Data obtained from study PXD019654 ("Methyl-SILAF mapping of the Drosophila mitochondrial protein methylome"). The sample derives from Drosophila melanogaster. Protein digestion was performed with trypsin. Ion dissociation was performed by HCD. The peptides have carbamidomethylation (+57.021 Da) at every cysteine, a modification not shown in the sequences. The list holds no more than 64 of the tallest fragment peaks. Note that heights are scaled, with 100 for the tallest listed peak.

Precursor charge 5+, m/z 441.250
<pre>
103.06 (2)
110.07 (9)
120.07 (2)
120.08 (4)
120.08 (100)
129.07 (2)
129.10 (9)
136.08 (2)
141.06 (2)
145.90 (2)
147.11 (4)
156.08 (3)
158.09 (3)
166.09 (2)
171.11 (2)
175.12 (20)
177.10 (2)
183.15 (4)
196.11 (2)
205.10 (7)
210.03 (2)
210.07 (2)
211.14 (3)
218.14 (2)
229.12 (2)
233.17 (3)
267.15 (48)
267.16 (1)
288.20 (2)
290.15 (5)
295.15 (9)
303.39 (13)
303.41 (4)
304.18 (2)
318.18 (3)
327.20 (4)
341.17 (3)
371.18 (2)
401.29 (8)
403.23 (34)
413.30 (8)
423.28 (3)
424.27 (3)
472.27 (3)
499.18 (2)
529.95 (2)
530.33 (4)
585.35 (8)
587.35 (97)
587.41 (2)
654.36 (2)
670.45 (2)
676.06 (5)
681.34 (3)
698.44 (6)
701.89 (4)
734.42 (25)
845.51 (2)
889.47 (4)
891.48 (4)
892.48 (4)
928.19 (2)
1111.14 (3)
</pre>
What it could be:
- FRPALIFKEYHANIVLDR - near certain
Modifications: none
Matched intensity: 38%
Bonds covered: 10 of 17
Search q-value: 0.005
Protein: (S)-3-amino-2-methylpropionate transaminase (Gabat, Q8MYV0)
Species: Drosophila melanogaster
Annotated peaks: 110.07: immonium H, 120.08: immonium F, 136.08: immonium Y, 158.09: y1-NH3, 175.12: y1, 290.15: y2, 304.18: b2, 327.20: int. NIV, 403.23: y3, 472.27: b4, 529.95: b13^3, 585.35: b5, 698.44: b6, 701.89: b11^2, 845.51: b7